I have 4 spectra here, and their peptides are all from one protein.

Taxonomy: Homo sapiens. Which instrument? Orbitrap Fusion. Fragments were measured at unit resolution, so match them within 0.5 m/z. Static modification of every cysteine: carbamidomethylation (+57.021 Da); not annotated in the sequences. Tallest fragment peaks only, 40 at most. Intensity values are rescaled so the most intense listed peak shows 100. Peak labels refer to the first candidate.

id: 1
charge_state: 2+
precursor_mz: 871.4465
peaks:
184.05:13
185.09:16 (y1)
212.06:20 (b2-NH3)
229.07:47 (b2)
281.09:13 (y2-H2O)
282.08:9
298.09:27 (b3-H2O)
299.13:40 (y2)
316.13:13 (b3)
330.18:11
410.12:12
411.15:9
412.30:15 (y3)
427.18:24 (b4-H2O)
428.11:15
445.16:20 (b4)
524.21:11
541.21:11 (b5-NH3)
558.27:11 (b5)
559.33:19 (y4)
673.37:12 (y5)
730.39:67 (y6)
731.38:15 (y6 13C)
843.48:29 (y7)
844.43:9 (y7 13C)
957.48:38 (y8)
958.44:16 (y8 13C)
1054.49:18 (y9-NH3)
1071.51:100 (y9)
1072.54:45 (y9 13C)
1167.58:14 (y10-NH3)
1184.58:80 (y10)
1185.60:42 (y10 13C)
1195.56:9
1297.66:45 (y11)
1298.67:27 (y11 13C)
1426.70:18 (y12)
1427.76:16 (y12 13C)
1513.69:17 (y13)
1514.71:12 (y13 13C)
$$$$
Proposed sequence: NNSELLNNLGNFINR(+10) (99%)

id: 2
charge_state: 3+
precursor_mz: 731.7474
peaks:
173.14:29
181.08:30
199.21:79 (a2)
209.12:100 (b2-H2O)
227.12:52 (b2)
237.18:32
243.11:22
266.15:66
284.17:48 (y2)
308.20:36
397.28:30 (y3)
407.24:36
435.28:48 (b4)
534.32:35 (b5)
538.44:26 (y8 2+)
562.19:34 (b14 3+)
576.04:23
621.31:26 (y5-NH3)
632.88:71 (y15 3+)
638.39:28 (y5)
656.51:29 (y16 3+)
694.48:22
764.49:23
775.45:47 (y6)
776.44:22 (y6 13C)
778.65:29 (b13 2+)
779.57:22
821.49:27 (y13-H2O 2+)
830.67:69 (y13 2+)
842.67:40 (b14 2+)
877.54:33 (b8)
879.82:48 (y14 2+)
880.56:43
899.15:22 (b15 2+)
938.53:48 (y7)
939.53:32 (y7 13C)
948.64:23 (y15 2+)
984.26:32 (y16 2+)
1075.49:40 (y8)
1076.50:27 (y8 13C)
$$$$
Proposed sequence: LLAHVTLELQHYHQLLEK(+8) (99%)

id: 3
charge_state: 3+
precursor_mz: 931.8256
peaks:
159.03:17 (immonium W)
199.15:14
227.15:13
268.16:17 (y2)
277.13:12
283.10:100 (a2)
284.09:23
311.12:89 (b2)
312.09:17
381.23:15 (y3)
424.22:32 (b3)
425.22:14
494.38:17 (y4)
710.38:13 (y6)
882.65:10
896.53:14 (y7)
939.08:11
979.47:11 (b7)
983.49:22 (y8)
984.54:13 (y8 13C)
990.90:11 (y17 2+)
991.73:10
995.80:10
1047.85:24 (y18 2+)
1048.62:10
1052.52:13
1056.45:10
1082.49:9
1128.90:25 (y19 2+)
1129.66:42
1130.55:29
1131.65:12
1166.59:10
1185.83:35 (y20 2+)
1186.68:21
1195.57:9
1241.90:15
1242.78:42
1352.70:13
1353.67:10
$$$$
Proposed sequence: FYLLYIR(+10)PEGQDSAFSWTDLLLK(+8) (99%)

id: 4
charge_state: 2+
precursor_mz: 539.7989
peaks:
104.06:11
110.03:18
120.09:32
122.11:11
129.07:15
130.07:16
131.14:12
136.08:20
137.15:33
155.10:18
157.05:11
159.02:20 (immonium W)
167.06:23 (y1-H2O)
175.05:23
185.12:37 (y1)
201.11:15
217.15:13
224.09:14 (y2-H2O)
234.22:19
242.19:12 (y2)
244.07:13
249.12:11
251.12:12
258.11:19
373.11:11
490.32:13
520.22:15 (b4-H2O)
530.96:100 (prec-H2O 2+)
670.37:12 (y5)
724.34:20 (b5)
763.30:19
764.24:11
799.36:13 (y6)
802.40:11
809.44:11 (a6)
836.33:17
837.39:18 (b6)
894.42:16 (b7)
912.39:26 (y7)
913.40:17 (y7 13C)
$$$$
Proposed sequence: R(+10)LEEWLGR(+10) (99%)

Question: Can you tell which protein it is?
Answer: Methionine--tRNA ligase, cytoplasmic (MARS1, P56192).

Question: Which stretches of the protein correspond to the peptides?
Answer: RLEEWLGR (460-467), FYLLYIRPEGQDSAFSWTDLLLK (619-641), NNSELLNNLGNFINR (642-656), LLAHVTLELQHYHQLLEK (681-698).

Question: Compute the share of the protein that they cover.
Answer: 64 of 900 residues (7%).